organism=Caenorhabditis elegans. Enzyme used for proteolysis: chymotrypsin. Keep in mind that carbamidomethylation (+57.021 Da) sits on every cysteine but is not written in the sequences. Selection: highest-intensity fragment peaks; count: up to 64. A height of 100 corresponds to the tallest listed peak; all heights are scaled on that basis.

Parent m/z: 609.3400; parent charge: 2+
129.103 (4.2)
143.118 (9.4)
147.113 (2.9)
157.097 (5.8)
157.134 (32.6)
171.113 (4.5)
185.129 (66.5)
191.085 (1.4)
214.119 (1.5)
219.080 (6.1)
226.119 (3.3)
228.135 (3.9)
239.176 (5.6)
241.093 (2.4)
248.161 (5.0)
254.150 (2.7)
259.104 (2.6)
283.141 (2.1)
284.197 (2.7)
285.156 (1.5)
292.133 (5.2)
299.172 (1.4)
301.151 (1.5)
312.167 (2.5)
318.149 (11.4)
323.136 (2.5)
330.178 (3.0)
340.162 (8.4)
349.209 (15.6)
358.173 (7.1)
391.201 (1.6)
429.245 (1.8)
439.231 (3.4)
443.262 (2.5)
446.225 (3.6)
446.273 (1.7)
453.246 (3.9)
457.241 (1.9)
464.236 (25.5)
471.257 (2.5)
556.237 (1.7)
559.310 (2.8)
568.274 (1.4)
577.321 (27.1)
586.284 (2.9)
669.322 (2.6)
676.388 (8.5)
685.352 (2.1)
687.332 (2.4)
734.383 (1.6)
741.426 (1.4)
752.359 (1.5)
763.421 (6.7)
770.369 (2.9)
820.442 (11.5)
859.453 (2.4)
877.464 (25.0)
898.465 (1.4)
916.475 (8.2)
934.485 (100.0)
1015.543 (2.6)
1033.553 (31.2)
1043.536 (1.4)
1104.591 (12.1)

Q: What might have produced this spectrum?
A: IAVGGGSVIDTTK
Posterior probability: 99%
Could also be: nothing close

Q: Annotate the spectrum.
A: 147.113 y1 | 248.161 y2 | 349.209 y3 | 464.236 y4 | 577.321 y5 | 676.388 y6 | 763.421 y7 | 820.442 y8 | 877.464 y9 | 439.231 y9++ | 934.485 y10 | 1033.553 y11 | 1104.591 y12 | 185.129 b2 | 284.197 b3 | 129.103 y1-H2O | 446.225 y4-H2O | 559.310 y5-H2O | 859.453 y9-H2O | 916.475 y10-H2O | 1015.543 y11-H2O | 157.134 a2 | 143.118 int AV-CO | 157.097 int VG | 171.113 int AV | 214.119 int VGG | 228.135 int AVG | 259.104 int GGGS | 285.156 int AVGG | 301.151 int GGSV